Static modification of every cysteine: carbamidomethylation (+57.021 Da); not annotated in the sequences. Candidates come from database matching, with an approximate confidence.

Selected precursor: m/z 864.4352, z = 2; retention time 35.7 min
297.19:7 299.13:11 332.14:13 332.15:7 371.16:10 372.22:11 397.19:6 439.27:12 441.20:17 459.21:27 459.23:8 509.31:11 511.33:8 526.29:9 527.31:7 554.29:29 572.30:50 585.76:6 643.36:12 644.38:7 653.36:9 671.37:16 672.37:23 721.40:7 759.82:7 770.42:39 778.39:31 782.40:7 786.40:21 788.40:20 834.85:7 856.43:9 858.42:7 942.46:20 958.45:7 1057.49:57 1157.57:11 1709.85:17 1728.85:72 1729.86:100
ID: TASGAALVDGN[+0.9840]PFPNAPK, probability 90%
Theoretical neutral mass: 1726.8526 Da | Mass error: +1.9 ppm | Bond coverage: 7 of 17 | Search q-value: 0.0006 | Observed mass: 1726.856 Da | Order taken from the database: T1-A2, S3-A6, G10-N11, P12-F13, P14-K18
Peak assignments: 297.19: y3-H2O, 299.13: b4-H2O, 441.20: b6-H2O, 459.23: b6, 526.29: y5, 554.29: b7-H2O, 572.30: b7, 653.36: b8-H2O, 671.37: b8, 770.42: y7, 778.39: y16^2, 786.40: b9, 942.46: y9, 958.45: b11, 1057.49: y10

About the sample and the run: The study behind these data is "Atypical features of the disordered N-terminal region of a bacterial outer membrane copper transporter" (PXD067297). Source organism: Caulobacter vibrioides NA1000. Sample details: strain: NA1000; medium: PYE. Peptides were produced with trypsin as the protease. Run on timsTOF Pro.